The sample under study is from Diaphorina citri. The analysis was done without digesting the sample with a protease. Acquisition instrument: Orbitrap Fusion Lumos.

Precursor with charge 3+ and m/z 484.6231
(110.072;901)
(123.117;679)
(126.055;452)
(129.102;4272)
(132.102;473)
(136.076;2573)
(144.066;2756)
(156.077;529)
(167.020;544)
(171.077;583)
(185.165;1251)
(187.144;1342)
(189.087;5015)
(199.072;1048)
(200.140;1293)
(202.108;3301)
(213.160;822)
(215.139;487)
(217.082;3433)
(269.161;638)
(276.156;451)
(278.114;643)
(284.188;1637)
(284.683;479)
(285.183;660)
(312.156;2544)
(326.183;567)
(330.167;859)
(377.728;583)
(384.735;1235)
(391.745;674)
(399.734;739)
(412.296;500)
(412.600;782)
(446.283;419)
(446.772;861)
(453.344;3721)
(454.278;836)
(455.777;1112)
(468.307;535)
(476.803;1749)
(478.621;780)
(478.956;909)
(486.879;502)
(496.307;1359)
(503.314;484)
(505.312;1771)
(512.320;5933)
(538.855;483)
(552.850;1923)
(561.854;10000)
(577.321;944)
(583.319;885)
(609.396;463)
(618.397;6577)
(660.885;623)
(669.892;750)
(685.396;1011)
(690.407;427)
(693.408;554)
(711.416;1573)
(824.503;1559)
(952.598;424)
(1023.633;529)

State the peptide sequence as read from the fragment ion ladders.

The 3+ precursor ion, m/z 484.6231, has neutral mass 1450.847 Da.

y series (read from the C-terminus; start 19.018, water plus a proton):
y1 132.102: +113.084 = L/I
y2 269.161: +137.059 = H
y3 326.183: +57.022 = G
y4 454.278: +128.095 = K
y5 583.319: +129.041 = E
y6 711.416: +128.097 = K
y7 824.503: +113.087 = L/I
y8 952.598: +128.095 = K
y9 1023.633: +71.035 = A
Gap between the last y ion and the whole peptide (MH+): 428.22 = a stretch that the mass alone does not identify

b fragments, read from the N-terminus, starting with one proton (1.007):
b2 217.082: +216.075 = maybe C + L/I, or D + T, or E + S; order not shown
b3 330.167: +113.085 = L/I

b 330.167 plus y 1023.633 differs from the neutral mass plus two protons by 99.06 = V

Result: [216.075 Da]LVAKLKEKGHL, incomplete where a mass is shown. Mass does not tell L from I, so L stands for either.

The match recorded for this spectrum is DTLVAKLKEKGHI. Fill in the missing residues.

216.075 Da is DT, whose residues add up to 216.075.
The peptide's calculated mass is 1450.851 Da.

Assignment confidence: 99%
Assignments: [(110.072, "imm. H"), (132.102, "y1"), (185.165, "int LV-CO"), (187.144, "int TL-CO"), (189.087, "a2"), (199.072, "b2-H2O"), (200.140, "int AK"), (213.160, "int LV"), (215.139, "int TL"), (217.082, "b2"), (269.161, "y2"), (312.156, "b3-H2O"), (326.183, "y3"), (330.167, "b3"), (412.296, "int LVAK"), (412.600, "y11+++"), (446.283, "y12+++"), (454.278, "y4"), (476.803, "y8++"), (478.621, "precursor-H2O+++"), (478.956, "precursor-H2O+++ 13C"), (503.314, "y9-H2O++"), (512.320, "y9++"), (552.850, "y10-H2O++"), (561.854, "y10++"), (583.319, "y5"), (609.396, "y11-H2O++"), (618.397, "y11++"), (660.885, "b12++"), (693.408, "y6-H2O"), (711.416, "y6"), (824.503, "y7"), (952.598, "y8"), (1023.633, "y9")]